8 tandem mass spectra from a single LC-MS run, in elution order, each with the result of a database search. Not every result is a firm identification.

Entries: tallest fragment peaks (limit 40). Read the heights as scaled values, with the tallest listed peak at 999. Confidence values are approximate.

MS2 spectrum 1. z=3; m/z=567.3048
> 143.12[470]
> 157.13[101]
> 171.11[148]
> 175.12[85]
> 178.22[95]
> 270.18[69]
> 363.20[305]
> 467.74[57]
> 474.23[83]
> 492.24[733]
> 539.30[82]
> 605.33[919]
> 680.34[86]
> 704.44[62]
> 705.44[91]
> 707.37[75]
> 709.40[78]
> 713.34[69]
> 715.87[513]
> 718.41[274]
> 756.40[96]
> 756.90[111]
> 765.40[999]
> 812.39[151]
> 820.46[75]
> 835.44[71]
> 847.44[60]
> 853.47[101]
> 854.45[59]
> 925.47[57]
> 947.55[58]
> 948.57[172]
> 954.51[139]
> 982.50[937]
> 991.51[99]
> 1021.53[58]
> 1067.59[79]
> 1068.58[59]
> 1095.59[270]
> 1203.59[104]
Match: none found

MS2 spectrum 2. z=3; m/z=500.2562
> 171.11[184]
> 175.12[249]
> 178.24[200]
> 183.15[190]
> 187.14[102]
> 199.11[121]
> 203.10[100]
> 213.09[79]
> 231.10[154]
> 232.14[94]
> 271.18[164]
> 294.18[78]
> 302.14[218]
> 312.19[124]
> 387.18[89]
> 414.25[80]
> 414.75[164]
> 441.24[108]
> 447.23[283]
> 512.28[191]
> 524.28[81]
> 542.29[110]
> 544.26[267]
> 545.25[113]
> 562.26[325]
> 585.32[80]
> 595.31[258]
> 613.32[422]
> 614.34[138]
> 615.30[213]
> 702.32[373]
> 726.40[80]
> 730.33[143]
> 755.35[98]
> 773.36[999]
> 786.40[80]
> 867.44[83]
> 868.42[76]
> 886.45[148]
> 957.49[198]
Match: TPITEAIASAD[-18.0106]SQGR
Probability: 70%
Other contenders: TPITEAIAS[-18.0106]ADSQGR (prob. 15%)
Matched peaks, taking the likeliest candidate: y1 at 175.12; y2 at 232.14; y4 at 447.23; y5 at 544.26; y6 at 615.30; y7 at 702.32; y8 at 773.36; y8(2+) at 387.18; y9 at 886.45; y10 at 957.49; b2 at 199.11; b3 at 312.19; b5 at 542.29; b6 at 613.32; b7 at 726.40; y8-18 at 755.35; y9-18 at 868.42; b3-18 at 294.18; b5-18 at 524.28; b6-18 at 595.31; a2 at 171.11; int. TE-18 at 213.09; int. TE at 231.10; int. TEA at 302.14; int. PITE at 441.24; int. PITEA at 512.28

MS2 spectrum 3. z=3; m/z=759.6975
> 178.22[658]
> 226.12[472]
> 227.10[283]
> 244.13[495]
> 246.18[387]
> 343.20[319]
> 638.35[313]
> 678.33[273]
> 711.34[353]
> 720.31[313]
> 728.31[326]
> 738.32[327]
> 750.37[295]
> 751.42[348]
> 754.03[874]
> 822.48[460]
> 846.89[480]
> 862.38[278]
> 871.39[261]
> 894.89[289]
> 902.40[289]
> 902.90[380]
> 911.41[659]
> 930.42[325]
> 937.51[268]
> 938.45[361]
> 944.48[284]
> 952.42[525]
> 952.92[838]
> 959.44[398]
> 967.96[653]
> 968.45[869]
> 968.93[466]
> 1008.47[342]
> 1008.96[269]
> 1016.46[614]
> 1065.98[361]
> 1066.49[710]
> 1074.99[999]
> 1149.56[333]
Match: KDVLEANSMNSIDAITYQVK and a calcium ion in place of two protons (+37.947 Da), position not fixed by the fragments
Probability: 90%
Matched peaks: y2 at 246.18; y5 at 638.35; y7 at 822.48; y15(2+) at 846.89; y16(2+) at 911.41; y17(2+) at 967.96; y19(2+) at 1074.99; b2 at 244.13; b3 at 343.20; b13(2+) at 728.31; b17(2+) at 952.42; b18(2+) at 1016.46; b19(2+) at 1065.98; y16-18(2+) at 902.40; y16-17(2+) at 902.90; y17-17(2+) at 959.44; y18-18(2+) at 1008.47; y18-17(2+) at 1008.96; y19-17(2+) at 1066.49; b2-18 at 226.12; b2-17 at 227.10; b16-17(2+) at 862.38; p-17(3+) at 754.03; b17(2+) iso1 at 952.92

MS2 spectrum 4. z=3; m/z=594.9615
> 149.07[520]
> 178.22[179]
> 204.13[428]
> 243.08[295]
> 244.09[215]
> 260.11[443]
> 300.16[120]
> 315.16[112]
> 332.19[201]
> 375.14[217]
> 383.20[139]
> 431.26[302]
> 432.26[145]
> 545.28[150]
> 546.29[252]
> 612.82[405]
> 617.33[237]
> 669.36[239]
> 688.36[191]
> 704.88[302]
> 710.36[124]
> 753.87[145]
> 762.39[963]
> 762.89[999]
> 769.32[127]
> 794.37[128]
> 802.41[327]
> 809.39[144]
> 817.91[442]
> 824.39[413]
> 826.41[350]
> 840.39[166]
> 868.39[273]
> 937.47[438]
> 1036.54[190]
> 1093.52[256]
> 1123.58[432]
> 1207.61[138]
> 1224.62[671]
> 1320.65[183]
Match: no confident match

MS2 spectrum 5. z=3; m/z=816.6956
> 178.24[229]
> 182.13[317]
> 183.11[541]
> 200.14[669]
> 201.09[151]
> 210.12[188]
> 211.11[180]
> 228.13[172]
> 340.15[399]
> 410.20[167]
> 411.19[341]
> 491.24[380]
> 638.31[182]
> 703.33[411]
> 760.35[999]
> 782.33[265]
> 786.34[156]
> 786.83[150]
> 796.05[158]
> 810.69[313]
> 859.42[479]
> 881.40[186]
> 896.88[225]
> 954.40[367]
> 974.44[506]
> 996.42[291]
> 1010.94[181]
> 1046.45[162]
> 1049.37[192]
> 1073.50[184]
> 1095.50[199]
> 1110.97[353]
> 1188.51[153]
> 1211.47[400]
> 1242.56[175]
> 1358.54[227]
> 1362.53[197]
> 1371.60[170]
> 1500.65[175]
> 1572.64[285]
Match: QVEAIDYEEEFVDVGPDSQEK with a sodium ion in place of a proton (+21.982 Da); the site is not settled
Probability: 90%
Matched peaks: y4 at 491.24; y6 at 703.33; y7 at 760.35; y8 at 859.42; y9 at 996.42; y10 at 1095.50; y11 at 1242.56; y12 at 1371.60; y13 at 1500.65; y15(2+) at 896.88; y16(2+) at 954.40; y17(2+) at 1010.94; y18(2+) at 1046.45; y19(2+) at 1110.97; b2 at 228.13; b2-18 at 210.12; b2-17 at 211.11; b3-17 at 340.15; b4-18 at 410.20; b4-17 at 411.19; b6-18 at 638.31; b10-18 at 1188.51; b13-17 at 1572.64; a2 at 200.14; p-18(3+) at 810.69; int. EA at 201.09

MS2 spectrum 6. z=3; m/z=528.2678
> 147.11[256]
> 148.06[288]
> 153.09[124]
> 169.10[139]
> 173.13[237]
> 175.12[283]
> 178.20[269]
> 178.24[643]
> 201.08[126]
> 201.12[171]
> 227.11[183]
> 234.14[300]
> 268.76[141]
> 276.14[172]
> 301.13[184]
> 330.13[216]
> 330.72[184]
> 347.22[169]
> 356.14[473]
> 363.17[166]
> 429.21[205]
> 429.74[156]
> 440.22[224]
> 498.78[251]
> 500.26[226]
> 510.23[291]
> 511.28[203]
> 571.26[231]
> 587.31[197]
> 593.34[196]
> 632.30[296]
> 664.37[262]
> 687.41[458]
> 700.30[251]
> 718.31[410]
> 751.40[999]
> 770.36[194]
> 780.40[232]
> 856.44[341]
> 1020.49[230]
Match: QFSPEEISAM[+15.9949]VLSK at M+1
Probability: 99%
Matched peaks: y1 at 147.11; y2 at 234.14; y5 at 593.34; y6 at 664.37; y7 at 751.40; b2 at 276.14; b6 at 718.31; y7-64 at 687.41; b5-18 at 571.26; b6-18 at 700.30; int. PEE at 356.14

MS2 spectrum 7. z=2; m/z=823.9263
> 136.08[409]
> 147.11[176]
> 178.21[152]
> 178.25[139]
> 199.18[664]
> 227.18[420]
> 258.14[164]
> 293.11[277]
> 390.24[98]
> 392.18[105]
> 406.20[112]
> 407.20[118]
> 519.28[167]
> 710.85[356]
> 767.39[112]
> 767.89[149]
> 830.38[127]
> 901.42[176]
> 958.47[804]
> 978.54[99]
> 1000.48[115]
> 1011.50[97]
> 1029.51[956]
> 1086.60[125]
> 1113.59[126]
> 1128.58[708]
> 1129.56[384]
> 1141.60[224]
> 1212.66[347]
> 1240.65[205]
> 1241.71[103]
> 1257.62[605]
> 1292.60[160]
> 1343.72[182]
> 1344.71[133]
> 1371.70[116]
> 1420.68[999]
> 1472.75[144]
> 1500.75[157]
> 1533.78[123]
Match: unidentified

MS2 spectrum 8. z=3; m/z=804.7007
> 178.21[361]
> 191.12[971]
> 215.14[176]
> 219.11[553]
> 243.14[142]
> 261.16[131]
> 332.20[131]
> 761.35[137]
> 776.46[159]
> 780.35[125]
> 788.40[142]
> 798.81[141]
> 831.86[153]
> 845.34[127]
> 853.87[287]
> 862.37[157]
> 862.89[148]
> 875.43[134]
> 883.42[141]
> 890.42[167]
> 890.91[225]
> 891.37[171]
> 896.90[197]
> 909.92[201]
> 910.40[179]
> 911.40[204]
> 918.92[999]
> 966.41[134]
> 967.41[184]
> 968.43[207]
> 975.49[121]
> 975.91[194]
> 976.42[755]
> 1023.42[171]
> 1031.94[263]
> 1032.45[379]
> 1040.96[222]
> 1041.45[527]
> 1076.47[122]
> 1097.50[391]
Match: AFLEDGPVYTNISGGPHMIENL and a calcium ion in place of two protons (+37.947 Da), position not fixed by the fragments
Probability: 35%
Matched peaks: y7 at 891.37; y16(2+) at 890.42; y17(2+) at 918.92; y18(2+) at 976.42; y19(2+) at 1040.96; y20(2+) at 1097.50; b2 at 219.11; b3 at 332.20; y17-18(2+) at 909.92; y17-17(2+) at 910.40; y18-18(2+) at 967.41; y19-18(2+) at 1031.94; y19-17(2+) at 1032.45; a2 at 191.12; int. LE-28 at 215.14; int. LE at 243.14; int. FL at 261.16; y19(2+) iso1 at 1041.45

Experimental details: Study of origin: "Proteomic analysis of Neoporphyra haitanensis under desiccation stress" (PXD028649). The specimen is from Pyropia haitanensis. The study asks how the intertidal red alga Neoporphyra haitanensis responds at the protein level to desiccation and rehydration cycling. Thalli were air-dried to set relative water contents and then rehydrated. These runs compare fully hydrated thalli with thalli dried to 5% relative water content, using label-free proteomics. Sample conditions: material: thalli; treatment: desiccation to 5% relative water content. Cleaved with trypsin. Spectra were acquired by HCD fragmentation; the instrument was Orbitrap Fusion Lumos.